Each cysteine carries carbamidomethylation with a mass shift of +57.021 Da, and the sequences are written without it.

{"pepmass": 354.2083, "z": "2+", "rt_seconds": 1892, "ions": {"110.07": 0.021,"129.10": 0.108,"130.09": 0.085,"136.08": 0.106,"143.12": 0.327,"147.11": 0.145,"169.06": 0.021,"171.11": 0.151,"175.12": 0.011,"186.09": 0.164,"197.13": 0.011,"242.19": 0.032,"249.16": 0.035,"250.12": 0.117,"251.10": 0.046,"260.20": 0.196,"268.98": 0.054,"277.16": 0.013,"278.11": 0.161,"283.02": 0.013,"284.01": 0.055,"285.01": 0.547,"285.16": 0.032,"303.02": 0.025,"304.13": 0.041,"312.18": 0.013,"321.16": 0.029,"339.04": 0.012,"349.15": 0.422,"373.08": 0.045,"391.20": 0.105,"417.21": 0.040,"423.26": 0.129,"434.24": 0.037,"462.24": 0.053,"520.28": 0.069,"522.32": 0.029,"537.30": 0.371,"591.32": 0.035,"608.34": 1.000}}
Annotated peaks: {"y(1)-H2O+": 129.10, "y(1)-NH3+": 130.09, "imm(Y)": 136.08, "a(2)+": 143.12, "y(1)+": 147.11, "b(2)+": 171.11, "int AN": 186.09, "y(2)-H2O+": 242.19, "int YI-CO": 249.16, "int NY-CO": 250.12, "y(2)+": 260.20, "int YI": 277.16, "int NY": 278.11, "b(3)+": 285.16, "int ANY": 349.15, "int NYI": 391.20, "y(3)+": 423.26, "int ANYI": 462.24, "y(4)-NH3+": 520.28, "y(4)+": 537.30, "y(5)-NH3+": 591.32, "y(5)+": 608.34}
Peptide call: VANYIK (confidence 99%)
Calculated mass: 706.4014 Da
Explained intensity: 79%
Protein match: Structural maintenance of chromosomes protein 1A (SMC1A, Q14683)
Species: Homo sapiens
Measured neutral mass: 706.402 Da
Order not shown by the fragments: none

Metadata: Derived from Homo sapiens. Protease: trypsin. The data were collected using HCD fragmentation.